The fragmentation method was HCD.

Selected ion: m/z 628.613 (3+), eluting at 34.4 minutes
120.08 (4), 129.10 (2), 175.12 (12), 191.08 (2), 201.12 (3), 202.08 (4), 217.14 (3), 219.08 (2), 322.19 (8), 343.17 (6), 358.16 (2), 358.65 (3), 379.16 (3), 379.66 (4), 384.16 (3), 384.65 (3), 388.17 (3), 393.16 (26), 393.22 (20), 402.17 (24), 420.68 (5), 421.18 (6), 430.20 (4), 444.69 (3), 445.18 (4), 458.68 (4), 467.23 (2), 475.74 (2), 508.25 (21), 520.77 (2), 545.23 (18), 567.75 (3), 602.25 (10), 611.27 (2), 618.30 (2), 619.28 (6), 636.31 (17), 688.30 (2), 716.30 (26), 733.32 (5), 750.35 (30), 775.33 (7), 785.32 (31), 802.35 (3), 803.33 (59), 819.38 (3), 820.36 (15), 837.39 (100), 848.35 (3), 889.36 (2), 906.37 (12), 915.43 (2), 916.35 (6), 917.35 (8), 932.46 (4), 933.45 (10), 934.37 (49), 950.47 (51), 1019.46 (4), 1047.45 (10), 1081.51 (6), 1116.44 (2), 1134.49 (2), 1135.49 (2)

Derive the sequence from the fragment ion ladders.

For the precursor at m/z 628.613 in charge state 3+, the neutral mass is 1882.817 Da.

From a start of water plus a proton (19.018), the y ions read from the C-terminal end:
y1 175.12: +156.10 = R
y2 322.19: +147.07 = F
y3 393.22: +71.03 = A
y4 508.25: +115.03 = D
y5 636.31: +128.06 = Q
y6 750.35: +114.04 = N
y7 837.39: +87.04 = S
y8 950.47: +113.08 = L/I
y9 1081.51: +131.04 = M
Taking the last y ion from MH+ leaves 802.31 = unidentified residues

b ladder as read from the N-terminus, with a proton (1.007) as the base:
b? 343.17: +342.16 = tentatively R + W, order unknown
b? 430.20: +87.03 = S
b? 545.23: +115.03 = maybe D
b? 602.25: +57.02 = G
b? 716.30: +114.05 = N
b? 803.33: +87.03 = S
b? 934.37: +131.04 = M
b? 1047.45: +113.08 = L/I
b? 1134.49: +87.04 = S

That gives {342.16}S{115.03}GNSMLSNQDAFR; these steps do not settle the rest. Leu and Ile weigh the same, so both are written L.

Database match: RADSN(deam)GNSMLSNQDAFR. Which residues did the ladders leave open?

342.16 Da is RAD, whose residues add up to 342.165.
115.03 Da is N(deam), whose residues add up to 115.027.
Its calculated mass is 1882.823 Da, and the precursor gives 1882.817.

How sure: 0.99
Fragment ions: 120.08 -> Imm-F | 175.12 -> y1+ | 191.08 -> internal SM-CO | 201.12 -> internal LS | 202.08 -> internal NS | 219.08 -> internal SM | 322.19 -> y2+ | 343.17 -> b3+ | 358.65 -> b7++ | 393.16 -> b8-H2O++ | 393.22 -> y3+ | 402.17 -> b8++ | 430.20 -> b4+ | 458.68 -> b9-H2O++ | 467.23 -> y8-NH3++ | 475.74 -> y8++ | 508.25 -> y4+ | 545.23 -> b5+ | 567.75 -> b11++ | 602.25 -> b6+ | 618.30 -> y5-H2O+ | 619.28 -> y5-NH3+ | 636.31 -> y5+ | 688.30 -> a7+ | 716.30 -> b7+ | 733.32 -> y6-NH3+ | 750.35 -> y6+ | 775.33 -> a8+ | 785.32 -> b8-H2O+ | 803.33 -> b8+ | 819.38 -> y7-H2O+ | 820.36 -> y7-NH3+ | 837.39 -> y7+ | 906.37 -> a9+ | 916.35 -> b9-H2O+ | 917.35 -> b9-NH3+ | 932.46 -> y8-H2O+ | 933.45 -> y8-NH3+ | 934.37 -> b9+ | 950.47 -> y8+ | 1019.46 -> a10+ | 1047.45 -> b10+ | 1081.51 -> y9+ | 1134.49 -> b11+ | 1135.49 -> b11+ M+1